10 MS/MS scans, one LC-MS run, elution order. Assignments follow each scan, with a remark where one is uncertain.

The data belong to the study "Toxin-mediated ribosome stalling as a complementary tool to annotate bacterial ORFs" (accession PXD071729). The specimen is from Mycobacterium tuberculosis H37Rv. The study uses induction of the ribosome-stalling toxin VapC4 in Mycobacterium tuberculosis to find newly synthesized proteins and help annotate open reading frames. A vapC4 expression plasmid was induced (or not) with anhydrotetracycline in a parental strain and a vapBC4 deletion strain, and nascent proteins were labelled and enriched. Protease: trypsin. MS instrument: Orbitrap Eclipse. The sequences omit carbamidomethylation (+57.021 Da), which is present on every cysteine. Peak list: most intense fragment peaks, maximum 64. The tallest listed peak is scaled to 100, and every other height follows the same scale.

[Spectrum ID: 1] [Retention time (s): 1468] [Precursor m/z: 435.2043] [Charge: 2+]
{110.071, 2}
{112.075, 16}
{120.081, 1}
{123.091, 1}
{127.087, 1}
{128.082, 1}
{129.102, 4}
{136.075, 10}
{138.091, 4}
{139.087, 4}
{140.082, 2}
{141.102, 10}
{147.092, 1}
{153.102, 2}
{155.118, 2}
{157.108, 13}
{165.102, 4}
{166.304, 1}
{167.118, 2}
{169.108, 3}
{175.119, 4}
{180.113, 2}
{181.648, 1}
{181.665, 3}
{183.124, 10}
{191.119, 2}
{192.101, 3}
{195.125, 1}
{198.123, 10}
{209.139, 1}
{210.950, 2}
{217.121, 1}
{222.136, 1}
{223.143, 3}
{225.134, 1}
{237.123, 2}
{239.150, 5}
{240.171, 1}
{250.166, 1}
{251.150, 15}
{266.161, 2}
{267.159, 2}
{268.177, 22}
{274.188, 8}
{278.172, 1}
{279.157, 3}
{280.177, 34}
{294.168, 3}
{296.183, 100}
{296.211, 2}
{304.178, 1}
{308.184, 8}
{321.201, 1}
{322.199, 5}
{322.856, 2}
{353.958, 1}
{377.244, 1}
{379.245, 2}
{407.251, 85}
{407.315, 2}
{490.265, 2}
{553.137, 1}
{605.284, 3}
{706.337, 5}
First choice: YTDTDVR
Match confidence: high
Molecular formula: C36H56N10O15 | Matched intensity: 11% | Order not shown by the fragments: T4-D5
Ions assigned: y1 175.119; y2 274.188; y4 490.265; y5 605.284; y6 706.337; y1-H2O 157.108; a2 237.123; Imm-Y 136.075

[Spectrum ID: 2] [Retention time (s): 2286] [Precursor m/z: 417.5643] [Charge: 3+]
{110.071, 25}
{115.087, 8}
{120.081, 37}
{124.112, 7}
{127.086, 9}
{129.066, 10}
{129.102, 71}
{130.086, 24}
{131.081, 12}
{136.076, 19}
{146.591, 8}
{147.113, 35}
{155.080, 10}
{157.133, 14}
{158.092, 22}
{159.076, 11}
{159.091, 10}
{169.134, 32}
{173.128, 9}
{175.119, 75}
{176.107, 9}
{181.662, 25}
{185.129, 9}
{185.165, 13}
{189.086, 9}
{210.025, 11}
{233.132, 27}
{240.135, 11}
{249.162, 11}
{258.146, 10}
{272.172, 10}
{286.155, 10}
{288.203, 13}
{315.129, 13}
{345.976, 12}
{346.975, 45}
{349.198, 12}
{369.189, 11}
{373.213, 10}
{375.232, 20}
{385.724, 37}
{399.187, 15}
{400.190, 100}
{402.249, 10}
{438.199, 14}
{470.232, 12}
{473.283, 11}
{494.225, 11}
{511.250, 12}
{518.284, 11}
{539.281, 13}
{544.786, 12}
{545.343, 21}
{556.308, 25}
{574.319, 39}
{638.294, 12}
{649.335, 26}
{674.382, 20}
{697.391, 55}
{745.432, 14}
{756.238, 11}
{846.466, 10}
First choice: EKFTAEELRK
Match confidence: very high
Molecular formula: C55H91N15O18 | Matched intensity: 21% | Order not shown by the fragments: E1-K2, E7-R9
Ions assigned: y1 147.113; y4 545.343; y5 674.382; y6 745.432; y6(2+) 373.213; y7 846.466; b2 258.146; y1-H2O 129.102; y1-NH3 130.086; b2-H2O 240.135; Imm-F 120.081

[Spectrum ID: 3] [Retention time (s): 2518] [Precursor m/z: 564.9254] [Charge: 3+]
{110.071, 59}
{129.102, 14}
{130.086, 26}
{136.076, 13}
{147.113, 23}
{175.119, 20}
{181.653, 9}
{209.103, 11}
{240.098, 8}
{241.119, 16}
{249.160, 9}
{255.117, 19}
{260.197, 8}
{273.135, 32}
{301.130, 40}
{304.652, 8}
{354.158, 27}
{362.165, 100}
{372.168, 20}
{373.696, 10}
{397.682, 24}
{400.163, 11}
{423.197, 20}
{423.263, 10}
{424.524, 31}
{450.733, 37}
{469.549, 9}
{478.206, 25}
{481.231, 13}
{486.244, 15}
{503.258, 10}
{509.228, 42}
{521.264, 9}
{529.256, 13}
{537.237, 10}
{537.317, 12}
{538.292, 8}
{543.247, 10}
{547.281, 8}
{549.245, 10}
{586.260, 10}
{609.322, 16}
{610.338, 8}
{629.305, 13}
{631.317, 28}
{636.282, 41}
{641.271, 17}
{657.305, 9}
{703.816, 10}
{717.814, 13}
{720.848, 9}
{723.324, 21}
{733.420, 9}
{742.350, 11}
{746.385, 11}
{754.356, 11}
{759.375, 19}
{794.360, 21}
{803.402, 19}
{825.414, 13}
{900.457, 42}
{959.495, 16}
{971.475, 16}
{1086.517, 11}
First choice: TDCTNAASLQQQAER
Match confidence: high
Molecular formula: C65H109N23O28S | Matched intensity: 9% | Order not shown by the fragments: T1-A7, S8-L9, Q12-E14
Ions assigned: y1 175.119; y4 503.258; y5 631.317; y6 759.375; y8 959.495; y6-NH3 742.350
Another precursor seems to contribute: HYAHVDAPGHADYIK/3 at m/z 565.27, with y1 147.113; y2 260.197; b2 301.130; b3 372.168; y3 423.263; b4 509.228; y4 538.292; y5 609.322; b6 723.324; y6 746.385; b7 794.360; y7 803.402; y8 900.457; y10 1086.517

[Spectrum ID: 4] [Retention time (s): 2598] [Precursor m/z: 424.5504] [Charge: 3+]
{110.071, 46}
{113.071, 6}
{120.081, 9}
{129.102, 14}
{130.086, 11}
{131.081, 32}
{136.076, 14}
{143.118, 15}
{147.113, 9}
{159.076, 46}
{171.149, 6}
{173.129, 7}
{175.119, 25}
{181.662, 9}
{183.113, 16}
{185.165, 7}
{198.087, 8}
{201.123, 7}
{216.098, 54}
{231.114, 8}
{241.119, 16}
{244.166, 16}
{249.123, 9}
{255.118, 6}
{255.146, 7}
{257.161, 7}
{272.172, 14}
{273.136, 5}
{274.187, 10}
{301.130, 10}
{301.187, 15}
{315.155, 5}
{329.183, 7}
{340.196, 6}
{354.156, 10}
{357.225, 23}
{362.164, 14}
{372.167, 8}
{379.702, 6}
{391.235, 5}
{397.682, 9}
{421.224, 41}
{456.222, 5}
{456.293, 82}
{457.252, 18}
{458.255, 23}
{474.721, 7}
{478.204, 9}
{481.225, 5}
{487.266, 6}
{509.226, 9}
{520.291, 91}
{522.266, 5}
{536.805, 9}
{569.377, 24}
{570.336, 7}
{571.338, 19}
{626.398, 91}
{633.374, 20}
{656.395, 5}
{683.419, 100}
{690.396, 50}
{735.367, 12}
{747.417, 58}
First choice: EVGEVHAQAFGK
Match confidence: high
Molecular formula: C56H86N16O18 | Matched intensity: 8% | Order not shown by the fragments: E1-V2, G3-V5, H6-G11
Ions assigned: y1 147.113; y7(2+) 379.702; y10(2+) 522.266; y1-H2O 129.102; y1-NH3 130.086; a2 201.123; Imm-H 110.071; Imm-F 120.081
Another precursor seems to contribute: TGGLVM(+15.99)VR/2 at m/z 424.74, with b2 159.076; y1 175.119; b3 216.098; y2 274.187; b4 329.183; y3 421.224; y4 520.291; y5 633.374; y6 690.396; y7 747.417

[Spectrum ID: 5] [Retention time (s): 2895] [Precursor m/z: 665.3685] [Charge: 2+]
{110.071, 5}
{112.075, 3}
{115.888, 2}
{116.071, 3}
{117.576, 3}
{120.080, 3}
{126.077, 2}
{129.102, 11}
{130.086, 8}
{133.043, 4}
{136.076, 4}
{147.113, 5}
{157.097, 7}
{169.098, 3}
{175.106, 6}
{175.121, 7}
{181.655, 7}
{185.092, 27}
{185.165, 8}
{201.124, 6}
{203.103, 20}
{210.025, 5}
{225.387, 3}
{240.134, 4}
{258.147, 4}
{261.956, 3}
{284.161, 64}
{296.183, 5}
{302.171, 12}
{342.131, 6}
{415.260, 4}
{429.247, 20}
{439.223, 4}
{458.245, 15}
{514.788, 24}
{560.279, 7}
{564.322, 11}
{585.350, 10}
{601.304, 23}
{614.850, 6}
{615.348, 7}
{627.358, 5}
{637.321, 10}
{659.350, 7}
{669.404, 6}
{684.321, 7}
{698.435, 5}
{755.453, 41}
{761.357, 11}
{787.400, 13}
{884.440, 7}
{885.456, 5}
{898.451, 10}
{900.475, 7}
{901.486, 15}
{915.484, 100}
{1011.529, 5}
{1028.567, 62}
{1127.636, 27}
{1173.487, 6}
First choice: TTVICGLRPGQK
Match confidence: very high
Molecular formula: C56H100N18O17S | Matched intensity: 72% | Order not shown by the fragments: P9-Q11
Ions assigned: y1 147.113; y4 429.247; y5 585.350; y6 698.435; y7 755.453; y8 915.484; y8(2+) 458.245; y9 1028.567; y9(2+) 514.788; y10 1127.636; y10(2+) 564.322; y11(2+) 614.850; b2 203.103; b3 302.171; b4 415.260; b8 901.486; y1-H2O 129.102; y1-NH3 130.086; y2-NH3 258.147; y8-NH3 898.451; b2-H2O 185.092; b3-H2O 284.161; a2 175.106; int. TV 201.124; Imm-C(cam) 133.043; y11(2+) iso1 615.348

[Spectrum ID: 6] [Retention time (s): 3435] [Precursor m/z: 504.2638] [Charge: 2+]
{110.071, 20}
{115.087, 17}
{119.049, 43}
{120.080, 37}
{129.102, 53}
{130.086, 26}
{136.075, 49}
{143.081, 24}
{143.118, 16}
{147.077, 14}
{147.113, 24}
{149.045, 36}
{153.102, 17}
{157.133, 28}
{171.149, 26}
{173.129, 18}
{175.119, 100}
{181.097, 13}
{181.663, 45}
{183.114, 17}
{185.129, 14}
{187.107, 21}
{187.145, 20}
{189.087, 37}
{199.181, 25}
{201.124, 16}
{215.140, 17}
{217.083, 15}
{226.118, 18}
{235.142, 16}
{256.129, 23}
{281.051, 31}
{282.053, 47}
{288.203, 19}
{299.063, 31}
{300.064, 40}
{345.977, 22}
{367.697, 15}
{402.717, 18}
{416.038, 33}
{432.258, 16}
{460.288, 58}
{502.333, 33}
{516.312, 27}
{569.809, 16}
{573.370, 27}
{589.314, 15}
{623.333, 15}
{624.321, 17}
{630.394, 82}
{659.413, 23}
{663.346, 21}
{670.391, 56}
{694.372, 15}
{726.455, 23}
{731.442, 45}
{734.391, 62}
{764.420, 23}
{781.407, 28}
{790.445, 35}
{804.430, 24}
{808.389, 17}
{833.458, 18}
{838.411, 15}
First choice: SSVAM(+15.99)ELVR
Match confidence: low
Other candidates: SSVAM(+15.99)LVER [very low]
The evidence is split between these peptides.
Ions assigned under the best match: y1 175.119; y4 516.312; y5 663.346; y6 734.391; y6(2+) 367.697; y7 833.458; y6-CH4SO 670.391; b3-H2O 256.129; a2 147.077
Another precursor seems to contribute: AAAKPVGADTGLTAIR/3 at m/z 504.62, with b2 143.081; y2 288.203; y4 460.288; y5 573.370; y6 630.394; y7 731.442

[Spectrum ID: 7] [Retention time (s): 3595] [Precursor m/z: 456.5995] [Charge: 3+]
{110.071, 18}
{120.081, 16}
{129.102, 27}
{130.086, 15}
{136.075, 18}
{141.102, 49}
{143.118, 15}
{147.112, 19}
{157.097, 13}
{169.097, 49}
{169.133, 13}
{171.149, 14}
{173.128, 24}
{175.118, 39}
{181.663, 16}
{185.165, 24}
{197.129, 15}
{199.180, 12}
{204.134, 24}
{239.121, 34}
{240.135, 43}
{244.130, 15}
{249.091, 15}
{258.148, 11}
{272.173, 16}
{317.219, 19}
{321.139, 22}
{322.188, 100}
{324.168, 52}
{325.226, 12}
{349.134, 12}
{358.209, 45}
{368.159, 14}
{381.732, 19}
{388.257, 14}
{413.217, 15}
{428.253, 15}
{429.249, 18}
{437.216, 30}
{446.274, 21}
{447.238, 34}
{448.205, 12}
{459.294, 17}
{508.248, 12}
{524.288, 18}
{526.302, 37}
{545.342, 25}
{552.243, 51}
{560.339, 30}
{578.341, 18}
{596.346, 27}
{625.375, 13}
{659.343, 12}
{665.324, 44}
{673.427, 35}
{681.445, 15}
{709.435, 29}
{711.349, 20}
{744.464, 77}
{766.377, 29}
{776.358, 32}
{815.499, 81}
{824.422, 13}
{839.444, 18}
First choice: LQRPTLVMAPNK
Match confidence: high
Molecular formula: C60H106N18O16S | Matched intensity: 14% | Order not shown by the fragments: L1-T5, V7-M8, P10-N11
Ions assigned: y1 147.112; y3 358.209; y4 429.249; y6 659.343; b5 596.346; b6 709.435; y1-H2O 129.102; y1-NH3 130.086; y2-NH3 244.130; b5-H2O 578.341

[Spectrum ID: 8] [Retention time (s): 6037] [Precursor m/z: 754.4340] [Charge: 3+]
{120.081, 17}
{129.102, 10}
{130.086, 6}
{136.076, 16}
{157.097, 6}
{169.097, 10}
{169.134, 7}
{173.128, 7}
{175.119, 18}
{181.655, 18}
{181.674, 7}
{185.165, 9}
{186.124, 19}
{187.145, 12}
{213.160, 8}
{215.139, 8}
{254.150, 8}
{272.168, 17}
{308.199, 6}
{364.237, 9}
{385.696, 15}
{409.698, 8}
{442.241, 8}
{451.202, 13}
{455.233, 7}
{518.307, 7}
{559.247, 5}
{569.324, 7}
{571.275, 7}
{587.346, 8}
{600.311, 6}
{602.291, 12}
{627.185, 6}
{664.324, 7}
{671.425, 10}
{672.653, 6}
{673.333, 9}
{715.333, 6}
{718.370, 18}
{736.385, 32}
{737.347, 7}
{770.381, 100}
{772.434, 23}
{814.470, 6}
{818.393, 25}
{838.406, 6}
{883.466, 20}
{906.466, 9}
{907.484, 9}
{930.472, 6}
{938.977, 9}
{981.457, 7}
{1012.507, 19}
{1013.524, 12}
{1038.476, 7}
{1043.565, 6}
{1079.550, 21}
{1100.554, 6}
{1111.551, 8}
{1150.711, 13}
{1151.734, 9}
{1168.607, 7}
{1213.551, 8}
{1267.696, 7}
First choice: LKLVGTLPASLGVEIPANSEPR
Match confidence: high
Molecular formula: C101H173N27O31 | Matched intensity: 32% | Order not shown by the fragments: L1-L11, N18-E20
Ions assigned: y1 175.119; y2 272.168; y5 602.291; y6 673.333; y7 770.381; y7(2+) 385.696; y8 883.466; y8(2+) 442.241; y9 1012.507; y11 1168.607; b12 1150.711; b3-H2O(2+) 169.134
Another precursor seems to contribute: LHLPPLPTTTIGSYPQTSAIR/3 at m/z 755.09, with b3 364.237; b6 671.425; y7 772.434; y10 1079.550

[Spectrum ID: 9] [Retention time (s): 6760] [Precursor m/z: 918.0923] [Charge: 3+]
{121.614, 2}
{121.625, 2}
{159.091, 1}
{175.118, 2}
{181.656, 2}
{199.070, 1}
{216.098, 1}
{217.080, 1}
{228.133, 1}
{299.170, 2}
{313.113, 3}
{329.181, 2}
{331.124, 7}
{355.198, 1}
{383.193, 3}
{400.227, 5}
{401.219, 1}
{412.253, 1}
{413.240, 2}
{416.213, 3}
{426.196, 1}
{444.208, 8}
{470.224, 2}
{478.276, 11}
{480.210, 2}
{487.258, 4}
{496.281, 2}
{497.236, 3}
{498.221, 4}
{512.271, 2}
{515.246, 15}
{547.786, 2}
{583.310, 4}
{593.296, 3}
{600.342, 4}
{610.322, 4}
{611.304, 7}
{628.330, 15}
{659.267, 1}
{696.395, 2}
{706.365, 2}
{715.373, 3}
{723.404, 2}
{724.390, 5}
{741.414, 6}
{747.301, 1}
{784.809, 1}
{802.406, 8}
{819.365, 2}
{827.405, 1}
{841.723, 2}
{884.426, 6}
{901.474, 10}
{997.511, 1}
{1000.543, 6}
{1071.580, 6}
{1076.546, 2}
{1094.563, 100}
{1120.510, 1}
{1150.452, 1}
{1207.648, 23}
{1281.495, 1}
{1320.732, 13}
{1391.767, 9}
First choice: ELGFDDAASDEMTEGLAVVSDLSGPAR
Match confidence: high
Molecular formula: C115H182N30O46S | Matched intensity: 14% | Order not shown by the fragments: E1-E11, T13-L16, G24-A26
Ions assigned: y1 175.118; y4 400.227; y5 487.258; y6 600.342; y7 715.373; y8 802.406; y9 901.474; y10 1000.543; y11 1071.580; b11 1150.452; b12 1281.495; b6-H2O 659.267
Another precursor seems to contribute: DTNLALLPIGYADGVFR/2 at m/z 917.99, with b2 217.080; b3 331.124; b4 444.208; y4 478.276; b5 515.246; b6 628.330; b7 741.414; y7 827.405; y8 884.426; y9 997.511; y10 1094.563; y11 1207.648; y12 1320.732; y13 1391.767

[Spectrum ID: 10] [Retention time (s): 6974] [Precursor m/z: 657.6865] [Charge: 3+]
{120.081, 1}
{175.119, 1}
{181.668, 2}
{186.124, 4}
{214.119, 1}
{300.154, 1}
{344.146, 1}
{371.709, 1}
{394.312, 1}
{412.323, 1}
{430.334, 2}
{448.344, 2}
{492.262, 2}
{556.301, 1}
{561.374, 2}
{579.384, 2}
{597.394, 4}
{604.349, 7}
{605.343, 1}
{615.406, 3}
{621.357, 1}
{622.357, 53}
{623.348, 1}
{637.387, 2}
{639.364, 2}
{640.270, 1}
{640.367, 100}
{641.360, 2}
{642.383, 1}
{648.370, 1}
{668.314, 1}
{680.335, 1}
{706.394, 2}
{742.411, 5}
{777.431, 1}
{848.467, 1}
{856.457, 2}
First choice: LDDVLIFEGLNPEELVR
Match confidence: high
Molecular formula: C89H143N21O29 | Matched intensity: 6% | Order not shown by the fragments: L1-D3, V4-L5, I6-L10, P12-V16
Ions assigned: y1 175.119; y6 742.411; y6(2+) 371.709; y7 856.457; b3 344.146; b5 556.301; Imm-F 120.081
Another precursor seems to contribute: NVLADLAVEAEAATIVAM(+15.99)R/3 at m/z 658.35, with b2 214.119; y4 492.262; y5 605.343; y6 706.394; y7 777.431; y8 848.467